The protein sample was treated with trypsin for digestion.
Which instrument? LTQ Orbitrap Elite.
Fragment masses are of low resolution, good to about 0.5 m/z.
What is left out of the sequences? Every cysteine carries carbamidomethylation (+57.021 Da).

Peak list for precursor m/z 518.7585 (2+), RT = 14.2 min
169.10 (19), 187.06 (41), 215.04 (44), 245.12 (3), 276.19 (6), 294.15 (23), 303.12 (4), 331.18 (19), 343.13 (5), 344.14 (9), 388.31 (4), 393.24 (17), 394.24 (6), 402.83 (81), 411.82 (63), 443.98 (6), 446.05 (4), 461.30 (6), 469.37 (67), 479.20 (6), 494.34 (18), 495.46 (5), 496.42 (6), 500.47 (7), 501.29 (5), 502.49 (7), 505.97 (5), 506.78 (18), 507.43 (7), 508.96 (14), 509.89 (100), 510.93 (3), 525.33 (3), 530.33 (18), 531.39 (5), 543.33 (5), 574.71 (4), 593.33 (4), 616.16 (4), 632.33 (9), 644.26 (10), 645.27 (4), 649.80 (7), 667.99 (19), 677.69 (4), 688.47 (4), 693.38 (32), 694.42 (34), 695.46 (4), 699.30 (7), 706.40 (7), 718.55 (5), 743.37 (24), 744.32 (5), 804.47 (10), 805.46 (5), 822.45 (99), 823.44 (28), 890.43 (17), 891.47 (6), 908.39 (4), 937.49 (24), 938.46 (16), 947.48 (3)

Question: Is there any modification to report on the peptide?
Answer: None.

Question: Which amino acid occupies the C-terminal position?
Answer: Residue: lysine (K).

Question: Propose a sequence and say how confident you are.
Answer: VDEYHVFK, almost certain, 99%

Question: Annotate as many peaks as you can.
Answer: y2 = 294.15; y3 = 393.24; y4 = 530.33; y5 = 693.38; y6 = 822.45; y6^2 = 411.82; y7 = 937.49; y7^2 = 469.37; b2 = 215.04; b3 = 344.14; b5 = 644.26; b6 = 743.37; b7 = 890.43; y2-H2O = 276.19; y6-H2O = 804.47; y6-H2O^2 = 402.83; a2 = 187.06; a4 = 479.20; prec-H2O^2 = 509.89; y3+i = 394.24; y4+i = 531.39; b5+i = 645.27; b6+i = 744.32; y6+i = 823.44; b7+i = 891.47; y7+i = 938.46

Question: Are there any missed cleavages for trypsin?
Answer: No missed cleavages.

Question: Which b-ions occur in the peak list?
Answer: b2, b3, b5, b6 and b7.

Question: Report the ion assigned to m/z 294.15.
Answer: Ion y2 is the peak at m/z 294.15: the last 2 residues (FK), charge 1+.

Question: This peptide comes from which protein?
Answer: 50S ribosomal protein L16, putative (Tb07.5F10.790, Q57UM6), residues 160 to 167.